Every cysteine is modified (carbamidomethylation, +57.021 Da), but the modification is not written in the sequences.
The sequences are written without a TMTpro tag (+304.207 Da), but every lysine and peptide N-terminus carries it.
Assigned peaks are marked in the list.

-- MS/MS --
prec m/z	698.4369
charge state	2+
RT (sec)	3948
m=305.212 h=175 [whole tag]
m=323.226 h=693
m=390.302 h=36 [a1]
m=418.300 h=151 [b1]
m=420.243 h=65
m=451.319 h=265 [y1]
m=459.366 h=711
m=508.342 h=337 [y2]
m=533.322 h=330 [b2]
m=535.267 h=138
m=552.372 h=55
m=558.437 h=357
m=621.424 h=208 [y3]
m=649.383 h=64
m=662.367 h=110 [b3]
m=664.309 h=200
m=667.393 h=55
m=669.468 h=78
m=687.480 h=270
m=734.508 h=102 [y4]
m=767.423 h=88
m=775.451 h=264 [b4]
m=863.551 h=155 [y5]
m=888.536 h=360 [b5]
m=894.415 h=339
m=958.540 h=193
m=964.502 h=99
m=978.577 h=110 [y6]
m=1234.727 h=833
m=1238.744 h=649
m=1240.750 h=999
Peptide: LDELLGK
Reliability: possible, 50%
Alternatives: IDELLGK - possible, 50%
The I/L forms fit the peaks equally well.
Neutral mass: 1394.859 Da

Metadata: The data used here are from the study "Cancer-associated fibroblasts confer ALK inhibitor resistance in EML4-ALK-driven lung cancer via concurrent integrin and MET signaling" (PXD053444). The sample was obtained from Homo sapiens. The study asks how cancer-associated fibroblasts make EML4-ALK-driven non-small cell lung cancer cells resistant to ALK kinase inhibitors. Cell-type-specific labelling with amino acid precursors (CTAP) was combined with TMTpro 16-plex expression proteomics to compare cancer cells in monoculture and in coculture with fibroblasts, treated with vehicle (DMSO) or an ALK inhibitor, with 4 replicates each. All runs here are high-pH fractions of one multiplexed pool. The sample was digested using trypsin. The mass spectrometer used for acquisition was Q Exactive.